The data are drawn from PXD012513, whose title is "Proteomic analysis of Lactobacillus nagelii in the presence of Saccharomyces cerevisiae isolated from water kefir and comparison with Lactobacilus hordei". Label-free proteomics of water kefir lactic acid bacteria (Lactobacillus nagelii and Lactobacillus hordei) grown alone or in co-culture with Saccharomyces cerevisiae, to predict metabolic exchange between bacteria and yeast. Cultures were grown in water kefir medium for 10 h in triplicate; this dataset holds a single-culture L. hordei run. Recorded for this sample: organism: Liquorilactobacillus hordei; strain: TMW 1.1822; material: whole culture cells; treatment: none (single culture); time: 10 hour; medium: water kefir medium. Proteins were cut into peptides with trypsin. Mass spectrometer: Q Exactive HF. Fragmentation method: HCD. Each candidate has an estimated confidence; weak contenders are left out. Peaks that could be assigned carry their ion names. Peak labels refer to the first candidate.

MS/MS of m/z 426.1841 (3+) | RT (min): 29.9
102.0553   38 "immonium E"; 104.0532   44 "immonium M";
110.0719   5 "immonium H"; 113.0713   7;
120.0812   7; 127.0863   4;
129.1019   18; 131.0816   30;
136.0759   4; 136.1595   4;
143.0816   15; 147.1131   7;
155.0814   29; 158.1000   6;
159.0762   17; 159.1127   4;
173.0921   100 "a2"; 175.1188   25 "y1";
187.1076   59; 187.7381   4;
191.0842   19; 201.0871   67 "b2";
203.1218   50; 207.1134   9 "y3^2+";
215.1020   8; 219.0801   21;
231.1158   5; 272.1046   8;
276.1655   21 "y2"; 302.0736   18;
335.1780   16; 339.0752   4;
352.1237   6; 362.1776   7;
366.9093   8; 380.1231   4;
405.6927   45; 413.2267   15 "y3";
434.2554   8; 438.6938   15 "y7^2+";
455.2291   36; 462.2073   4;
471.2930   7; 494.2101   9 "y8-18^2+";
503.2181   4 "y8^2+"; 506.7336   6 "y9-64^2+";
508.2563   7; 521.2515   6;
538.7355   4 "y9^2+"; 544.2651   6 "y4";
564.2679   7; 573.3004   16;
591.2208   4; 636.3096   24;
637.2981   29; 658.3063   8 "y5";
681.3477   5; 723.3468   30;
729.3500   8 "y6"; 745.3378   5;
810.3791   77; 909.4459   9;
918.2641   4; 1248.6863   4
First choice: AEAEM[+15.9949]ANMHTR, probability 0.99
Molecular formula: C49H81N17O19S2
Share of listed intensity explained: 35%
Backbone bonds with an ion: 9 of 10
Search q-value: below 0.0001
Protein: Protein GrpE (grpE, A0A3Q8CCC1)
Residues: 75-85